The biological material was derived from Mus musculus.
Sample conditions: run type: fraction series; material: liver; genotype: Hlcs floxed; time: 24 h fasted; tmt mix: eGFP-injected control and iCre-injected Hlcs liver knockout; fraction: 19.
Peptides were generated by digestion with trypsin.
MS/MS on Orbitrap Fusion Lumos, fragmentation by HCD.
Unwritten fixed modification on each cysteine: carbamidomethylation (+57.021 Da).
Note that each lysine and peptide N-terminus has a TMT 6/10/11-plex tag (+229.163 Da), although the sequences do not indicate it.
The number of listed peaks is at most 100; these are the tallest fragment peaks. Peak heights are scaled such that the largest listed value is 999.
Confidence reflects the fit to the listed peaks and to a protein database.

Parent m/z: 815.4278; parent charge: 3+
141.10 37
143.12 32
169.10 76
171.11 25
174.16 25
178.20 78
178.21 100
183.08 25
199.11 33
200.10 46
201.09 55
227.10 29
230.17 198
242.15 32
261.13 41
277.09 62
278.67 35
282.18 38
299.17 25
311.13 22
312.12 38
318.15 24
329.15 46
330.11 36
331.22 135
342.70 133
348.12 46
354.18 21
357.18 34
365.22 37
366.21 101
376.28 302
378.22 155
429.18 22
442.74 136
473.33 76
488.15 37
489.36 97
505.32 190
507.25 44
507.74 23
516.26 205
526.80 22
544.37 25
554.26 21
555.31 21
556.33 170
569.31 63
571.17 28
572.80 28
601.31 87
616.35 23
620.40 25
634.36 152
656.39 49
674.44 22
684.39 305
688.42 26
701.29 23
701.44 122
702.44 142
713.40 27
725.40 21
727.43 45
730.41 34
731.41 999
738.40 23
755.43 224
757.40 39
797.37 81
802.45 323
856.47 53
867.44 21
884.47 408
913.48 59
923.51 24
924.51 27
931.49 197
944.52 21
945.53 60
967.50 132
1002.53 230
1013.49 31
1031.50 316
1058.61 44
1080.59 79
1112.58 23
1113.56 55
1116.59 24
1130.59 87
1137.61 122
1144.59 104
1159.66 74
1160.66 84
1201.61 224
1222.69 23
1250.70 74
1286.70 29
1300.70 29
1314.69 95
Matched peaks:
- 376.28: y1 +K
- 505.32: y2 +E
- 634.36: y3 +E
- 731.41: y4 +P
- 366.21: y4^2
- 802.45: y5 +A
- 931.49: y6 +E
- 1002.53: y7 +A
- 1130.59: y8 +Q
- 1300.70: y10 +GL
- 331.22: b1 +T
- 556.33: b3 +PQ
- 684.39: b4 +Q
- 755.43: b5 +A
- 884.47: b6 +E
- 1031.50: b7 +M[Oxidation]
- 1144.59: b8 +L
- 1201.61: b9 +G
- 1314.69: b10 +L
- 616.35: y3-H2O
- 713.40: y4-H2O
- 913.48: y6-H2O
- 1112.58: y8-H2O
- 1113.56: y8-NH3
- 738.40: b5-NH3
- 867.44: b6-NH3
- 967.50: b7-CH4SO
- 1013.49: b7-H2O
- 1080.59: b8-CH4SO
- 1137.61: b9-CH4SO
- 1250.70: b10-CH4SO
- 656.39: a4
- 727.43: a5
- 856.47: a6
- 1116.59: a8
- 1286.70: a10
- 141.10: int. AP-CO
- 143.12: int. LG-CO
- 169.10: int. AP
- 171.11: int. LG
- 183.08: int. AE-H2O
- 199.11: int. PE-CO
- 200.10: int. QA
- 201.09: int. AE
- 227.10: int. PE
- 242.15: int. LQ
- 261.13: int. M[Oxidation]L
- 277.09: int. EM[Oxidation]
- 299.17: int. GLQ
- 311.13: int. QAE-H2O
- 318.15: int. M[Oxidation]LG
- 329.15: int. QAE
- 330.11: int. AEM[Oxidation]-H2O
- 348.12: int. AEM[Oxidation]
- 354.18: int. PQQ
- 554.26: int. PQQAE
- 701.29: int. PQQAEM[Oxidation]
- 230.17: whole tag
Ranked matches:
1) TPQQAEM[Oxidation]LGLQAEAPEEK	99%
Modifications: oxidation on M7
Molecular formula: C99[13C]8H176N24[15N]2O36S
Calculated mass: 2443.2670 Da
Mass error: -2.2 ppm
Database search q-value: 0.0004
Protein: Zinc finger protein ZPR1 (Zpr1, Q62384)
Protein positions: 225-242
Protein's organism: Mus musculus
Order not shown by the fragments: P2-Q3